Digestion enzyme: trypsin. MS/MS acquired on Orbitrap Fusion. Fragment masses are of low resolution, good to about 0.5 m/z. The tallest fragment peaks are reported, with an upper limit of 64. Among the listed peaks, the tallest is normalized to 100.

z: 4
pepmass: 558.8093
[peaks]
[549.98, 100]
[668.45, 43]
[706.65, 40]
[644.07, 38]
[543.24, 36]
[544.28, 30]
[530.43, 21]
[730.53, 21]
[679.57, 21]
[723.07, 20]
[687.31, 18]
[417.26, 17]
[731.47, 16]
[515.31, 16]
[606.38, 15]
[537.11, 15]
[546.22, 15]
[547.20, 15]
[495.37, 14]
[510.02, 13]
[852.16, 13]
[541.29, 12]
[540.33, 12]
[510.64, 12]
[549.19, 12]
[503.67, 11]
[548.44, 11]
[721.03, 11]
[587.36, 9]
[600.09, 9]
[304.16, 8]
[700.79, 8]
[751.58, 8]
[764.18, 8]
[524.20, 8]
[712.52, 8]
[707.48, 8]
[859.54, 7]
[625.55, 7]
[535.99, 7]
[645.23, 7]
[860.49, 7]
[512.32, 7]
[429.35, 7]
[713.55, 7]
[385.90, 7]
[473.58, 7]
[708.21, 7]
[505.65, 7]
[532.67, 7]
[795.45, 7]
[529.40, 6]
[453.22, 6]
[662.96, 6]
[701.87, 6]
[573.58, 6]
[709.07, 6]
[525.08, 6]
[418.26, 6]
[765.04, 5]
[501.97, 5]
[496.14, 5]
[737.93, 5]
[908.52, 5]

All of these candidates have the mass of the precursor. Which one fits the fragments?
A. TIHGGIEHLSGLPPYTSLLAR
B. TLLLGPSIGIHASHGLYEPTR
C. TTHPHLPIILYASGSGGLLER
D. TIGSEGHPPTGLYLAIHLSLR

C - TTHPHLPIILYASGSGGLLER. Matched fragment ions of the b and y series: 5 for A, 7 for B, 19 for C and 5 for D.

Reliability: very high
Peak identities:
mz,ion
304.16,y2
417.26,y3
530.43,y4
587.36,y5
668.45,y13^2+
687.31,b6
644.07,b11^2+
679.57,b12^2+
723.07,b13^2+
751.58,b14^2+
852.16,b17^2+
908.52,b18^2+
512.32,y4-H2O
418.26,y3 13C